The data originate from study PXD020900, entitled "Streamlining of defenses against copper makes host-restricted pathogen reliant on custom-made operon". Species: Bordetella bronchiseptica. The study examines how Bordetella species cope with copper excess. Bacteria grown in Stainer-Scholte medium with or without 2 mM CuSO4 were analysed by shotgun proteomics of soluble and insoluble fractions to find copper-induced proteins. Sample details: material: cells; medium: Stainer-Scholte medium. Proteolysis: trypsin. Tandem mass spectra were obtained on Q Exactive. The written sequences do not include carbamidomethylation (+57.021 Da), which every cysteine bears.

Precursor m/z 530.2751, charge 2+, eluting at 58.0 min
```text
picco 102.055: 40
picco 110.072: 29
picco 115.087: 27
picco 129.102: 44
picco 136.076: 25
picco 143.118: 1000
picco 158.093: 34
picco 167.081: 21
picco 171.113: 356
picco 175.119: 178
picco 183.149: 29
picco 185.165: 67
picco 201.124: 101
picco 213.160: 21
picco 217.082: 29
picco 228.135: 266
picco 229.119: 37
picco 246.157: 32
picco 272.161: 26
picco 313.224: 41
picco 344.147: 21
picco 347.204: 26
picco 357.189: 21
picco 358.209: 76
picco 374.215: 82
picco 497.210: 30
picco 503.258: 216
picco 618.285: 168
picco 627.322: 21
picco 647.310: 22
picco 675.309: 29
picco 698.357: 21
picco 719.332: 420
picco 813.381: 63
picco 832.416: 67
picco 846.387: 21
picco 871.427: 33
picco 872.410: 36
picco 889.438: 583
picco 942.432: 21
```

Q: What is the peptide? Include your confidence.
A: AVGLTDEQAR (almost certain, 99%)

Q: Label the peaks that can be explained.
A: a2 = 143.12, y8 = 889.44, y6 = 719.33, b2 = 171.11, b3 = 228.14, y4 = 503.26, y1 = 175.12, y5 = 618.29, y3 = 374.22, y7 = 832.42, imm. E = 102.06, y8-17 = 872.41, y1-17 = 158.09, y8-18 = 871.43, y2 = 246.16, int TD = 217.08, int GLT = 272.16, y3-17 = 357.19

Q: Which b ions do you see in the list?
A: b2 and b3.

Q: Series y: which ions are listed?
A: y1, y2, y3, y4, y5, y6, y7 and y8.

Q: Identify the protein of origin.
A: Pyrroline-5-carboxylate reductase (proC_2, A0ABR4RKK5), residues 197 to 206.

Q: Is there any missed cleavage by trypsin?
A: Missed cleavages: none.